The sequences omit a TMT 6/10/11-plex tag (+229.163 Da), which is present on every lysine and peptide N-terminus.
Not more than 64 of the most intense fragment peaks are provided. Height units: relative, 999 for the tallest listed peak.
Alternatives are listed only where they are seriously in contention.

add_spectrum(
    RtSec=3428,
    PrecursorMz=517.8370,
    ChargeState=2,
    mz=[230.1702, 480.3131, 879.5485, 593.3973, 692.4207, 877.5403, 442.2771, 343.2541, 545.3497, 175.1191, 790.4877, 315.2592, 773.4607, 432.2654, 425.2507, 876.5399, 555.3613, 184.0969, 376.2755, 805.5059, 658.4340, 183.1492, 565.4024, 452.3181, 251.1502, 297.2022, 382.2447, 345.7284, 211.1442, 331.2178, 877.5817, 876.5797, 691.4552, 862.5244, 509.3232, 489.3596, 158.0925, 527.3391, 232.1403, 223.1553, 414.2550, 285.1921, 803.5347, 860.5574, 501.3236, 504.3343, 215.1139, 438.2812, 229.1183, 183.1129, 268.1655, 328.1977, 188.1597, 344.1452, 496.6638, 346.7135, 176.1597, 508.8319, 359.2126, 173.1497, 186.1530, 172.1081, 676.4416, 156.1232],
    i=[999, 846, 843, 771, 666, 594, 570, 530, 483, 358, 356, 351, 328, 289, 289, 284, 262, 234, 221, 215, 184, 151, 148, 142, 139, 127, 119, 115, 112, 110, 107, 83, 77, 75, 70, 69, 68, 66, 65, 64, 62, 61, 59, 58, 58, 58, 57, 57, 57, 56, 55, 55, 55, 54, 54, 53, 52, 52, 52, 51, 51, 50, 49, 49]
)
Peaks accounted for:
175.1191 y1
232.1403 y2
442.2771 y4
555.3613 y5
692.4207 y6
346.7135 y6++
343.2541 b1
480.3131 b2
593.3973 b3
345.7284 b4++
803.5347 b5
860.5574 b6
158.0925 y1-NH3
215.1139 y2-NH3
328.1977 y3-NH3
425.2507 y4-NH3
315.2592 a1
452.3181 a2
565.4024 a3
508.8319 p-H2O++
509.3232 p-NH3++
183.1492 internal LP-CO
211.1442 internal LP
223.1553 internal HL-CO
251.1502 internal HL
268.1655 internal PLG
230.1702 intact tag
Top hit: LHLPLGR (99%)
Elemental formula: C45[13C]4H84N13[15N]O10; Theoretical neutral mass: 1033.6599 Da; Intensity explained: 55%; Cleavages seen: 6 of 6

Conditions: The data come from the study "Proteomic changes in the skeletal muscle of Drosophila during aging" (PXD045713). The analysed material came from Drosophila melanogaster. Experimental condition: run type: fraction series; strain: w1118; material: thorax (skeletal muscle), male; mixed conditions: age 1 week and 8 weeks; fraction: 12. The digestion used trypsin. Which instrument and fragmentation? Orbitrap Fusion and HCD.